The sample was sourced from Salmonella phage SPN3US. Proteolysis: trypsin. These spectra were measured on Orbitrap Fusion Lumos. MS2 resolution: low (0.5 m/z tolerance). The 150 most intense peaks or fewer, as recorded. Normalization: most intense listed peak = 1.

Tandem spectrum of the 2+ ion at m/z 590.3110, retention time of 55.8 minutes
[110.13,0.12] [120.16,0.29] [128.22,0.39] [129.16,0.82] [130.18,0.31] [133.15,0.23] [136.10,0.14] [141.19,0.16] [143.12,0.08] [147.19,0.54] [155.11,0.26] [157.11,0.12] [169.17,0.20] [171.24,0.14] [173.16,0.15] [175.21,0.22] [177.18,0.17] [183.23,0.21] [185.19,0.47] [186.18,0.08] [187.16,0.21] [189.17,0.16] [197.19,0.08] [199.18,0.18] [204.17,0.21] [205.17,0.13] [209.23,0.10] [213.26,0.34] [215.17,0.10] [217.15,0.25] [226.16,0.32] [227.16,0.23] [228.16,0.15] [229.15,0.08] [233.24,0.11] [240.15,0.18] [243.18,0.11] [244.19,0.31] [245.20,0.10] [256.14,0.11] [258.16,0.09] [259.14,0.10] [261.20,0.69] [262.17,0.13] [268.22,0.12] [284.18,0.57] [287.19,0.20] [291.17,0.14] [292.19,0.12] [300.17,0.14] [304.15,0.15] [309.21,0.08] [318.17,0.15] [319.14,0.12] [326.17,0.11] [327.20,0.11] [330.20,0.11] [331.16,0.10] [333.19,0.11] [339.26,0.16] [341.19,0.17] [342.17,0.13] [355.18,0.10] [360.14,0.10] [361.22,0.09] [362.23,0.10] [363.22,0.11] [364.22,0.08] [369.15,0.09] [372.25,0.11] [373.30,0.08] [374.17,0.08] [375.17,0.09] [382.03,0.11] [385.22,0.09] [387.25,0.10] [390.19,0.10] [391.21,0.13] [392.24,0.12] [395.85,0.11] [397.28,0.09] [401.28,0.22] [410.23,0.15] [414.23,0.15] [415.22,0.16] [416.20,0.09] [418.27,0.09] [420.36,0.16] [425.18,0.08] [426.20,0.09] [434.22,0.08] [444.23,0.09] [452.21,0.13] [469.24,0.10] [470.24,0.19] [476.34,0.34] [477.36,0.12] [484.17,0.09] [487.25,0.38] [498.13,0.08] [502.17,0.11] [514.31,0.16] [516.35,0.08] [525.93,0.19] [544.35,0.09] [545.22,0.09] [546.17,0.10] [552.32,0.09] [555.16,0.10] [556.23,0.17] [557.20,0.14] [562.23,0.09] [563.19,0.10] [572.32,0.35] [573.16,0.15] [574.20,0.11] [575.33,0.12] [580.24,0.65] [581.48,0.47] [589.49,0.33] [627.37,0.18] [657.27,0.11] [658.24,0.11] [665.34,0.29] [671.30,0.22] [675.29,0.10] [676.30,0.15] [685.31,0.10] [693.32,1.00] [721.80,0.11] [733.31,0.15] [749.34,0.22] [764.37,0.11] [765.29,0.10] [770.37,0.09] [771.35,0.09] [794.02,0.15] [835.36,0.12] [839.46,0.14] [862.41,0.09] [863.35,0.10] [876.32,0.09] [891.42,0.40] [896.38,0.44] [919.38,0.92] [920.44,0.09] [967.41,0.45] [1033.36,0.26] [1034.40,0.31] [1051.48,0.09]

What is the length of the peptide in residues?
The peptide has 9 residues.

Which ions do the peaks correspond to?
m/z 147.19: y1 +K
m/z 261.20: y2 +N
m/z 390.19: y3 +E
m/z 487.25: y4 +P
m/z 244.19: y4++
m/z 876.32: y7 +FEL
m/z 304.15: b2 +FR
m/z 580.24: b4 +FE
m/z 693.32: b5 +L
m/z 919.38: b7 +PE
m/z 287.19: b2-NH3
m/z 434.22: b3-NH3
m/z 562.23: b4-H2O
m/z 563.19: b4-NH3
m/z 675.29: b5-H2O
m/z 676.30: b5-NH3
m/z 920.44: b7 isotope

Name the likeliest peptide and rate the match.
1) FRFELPENK (confident)

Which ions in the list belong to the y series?
y1, y2, y3, y4 and y7.

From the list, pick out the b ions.
b2, b4, b5 and b7.

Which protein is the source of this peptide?
Uncharacterized protein (SPN3US_0080, G5DEH3), residues 17 to 25.